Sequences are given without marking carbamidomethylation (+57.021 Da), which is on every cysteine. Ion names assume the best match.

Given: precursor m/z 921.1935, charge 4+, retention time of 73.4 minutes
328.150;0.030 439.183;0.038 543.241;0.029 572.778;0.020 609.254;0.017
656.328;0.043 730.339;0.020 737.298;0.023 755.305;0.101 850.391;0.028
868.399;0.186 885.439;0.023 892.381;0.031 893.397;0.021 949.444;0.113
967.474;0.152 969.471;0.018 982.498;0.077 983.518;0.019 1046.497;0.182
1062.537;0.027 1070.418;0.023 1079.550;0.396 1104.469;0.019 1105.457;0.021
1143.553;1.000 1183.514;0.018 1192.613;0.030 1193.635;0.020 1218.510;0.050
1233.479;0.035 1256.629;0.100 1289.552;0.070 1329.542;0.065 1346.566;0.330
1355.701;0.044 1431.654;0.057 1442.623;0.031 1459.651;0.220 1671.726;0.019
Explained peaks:
y8+: 949.444
y9+ +P: 1046.497
y10+ +P: 1143.553
y11+ +L: 1256.629
y12+ +V: 1355.701
b7+: 892.381
b9+ +PD: 1104.469
b10+ +N: 1218.510
b11+ +A: 1289.552
b12+ +G: 1346.566
b13+ +I: 1459.651
b13++: 730.339
b15+ +PD: 1671.726
y8-CH4SO+: 885.439
y9-CH4SO+: 982.498
y10-CH4SO+: 1079.550
b12-NH3+: 1329.542
b13-NH3+: 1442.623
a13+: 1431.654
int PET: 328.150
int PDPE: 439.183
int PETSQ: 543.241
int PETSQI: 656.328
Leading candidate: LYSLHDM[+31.9898]PDNAGIPDPETSQIVLPPPM[+15.9949]NLSSER
Confidence: 0.35

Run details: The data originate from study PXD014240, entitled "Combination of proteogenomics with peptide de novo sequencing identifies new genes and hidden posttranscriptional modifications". Sample: Sordaria macrospora. Experimental condition: strain: R19027 (wild type); genotype: wild type; genome: PRJNA391581; material: mycelium; time: 7 days; medium: BMM liquid medium; method: trypsin digestion, pH 8. The digest was prepared with trypsin.